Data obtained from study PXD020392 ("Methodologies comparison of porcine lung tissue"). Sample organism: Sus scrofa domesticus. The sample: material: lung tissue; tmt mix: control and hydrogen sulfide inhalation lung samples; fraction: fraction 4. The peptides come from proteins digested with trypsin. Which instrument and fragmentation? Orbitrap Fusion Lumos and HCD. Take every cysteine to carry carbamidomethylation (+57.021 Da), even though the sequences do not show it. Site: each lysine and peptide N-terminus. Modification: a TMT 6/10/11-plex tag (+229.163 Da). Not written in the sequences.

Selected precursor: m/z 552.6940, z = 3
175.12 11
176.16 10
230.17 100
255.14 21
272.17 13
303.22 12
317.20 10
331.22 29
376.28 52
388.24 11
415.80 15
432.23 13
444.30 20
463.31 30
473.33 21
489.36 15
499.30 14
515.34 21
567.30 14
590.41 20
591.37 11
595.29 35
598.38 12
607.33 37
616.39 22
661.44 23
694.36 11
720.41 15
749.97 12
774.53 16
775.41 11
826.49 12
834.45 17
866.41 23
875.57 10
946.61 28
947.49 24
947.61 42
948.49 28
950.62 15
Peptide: SAPILDKPK 99%
Formula: C68[13C]12H137N14[15N]3O19
Precursor mass error: +0.7 ppm
Cleavages seen: 6 of 8
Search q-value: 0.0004
Measured neutral mass: 1655.060 Da
Residues whose order the peaks leave open: P3-I4, L5-D6
Peak assignments:
175.12 11 ?
176.16 10 ?
230.17 100 intact tag
255.14 21 ?
272.17 13 ?
303.22 12 ?
317.20 10 b1
331.22 29 ?
376.28 52 y1
388.24 11 b2
415.80 15 y3^2
432.23 13 ?
444.30 20 ?
463.31 30 ?
473.33 21 y2
489.36 15 ?
499.30 14 ?
515.34 21 ?
567.30 14 ?
590.41 20 ?
591.37 11 ?
595.29 35 ?
598.38 12 b4
607.33 37 ?
616.39 22 ?
661.44 23 ?
694.36 11 ?
720.41 15 ?
749.97 12 ?
774.53 16 ?
775.41 11 ?
826.49 12 b6
834.45 17 ?
866.41 23 ?
875.57 10 ?
946.61 28 ?
947.49 24 ?
947.61 42 ?
948.49 28 ?
950.62 15 ?
Probable co-eluting peptide: TFEINPR, 2+, precursor 553.31. Ions: 175.12 y1 | 272.17 y2 | 499.30 y4 | 607.33 b3 | 720.41 b4 | 775.41 y6 | 834.45 b5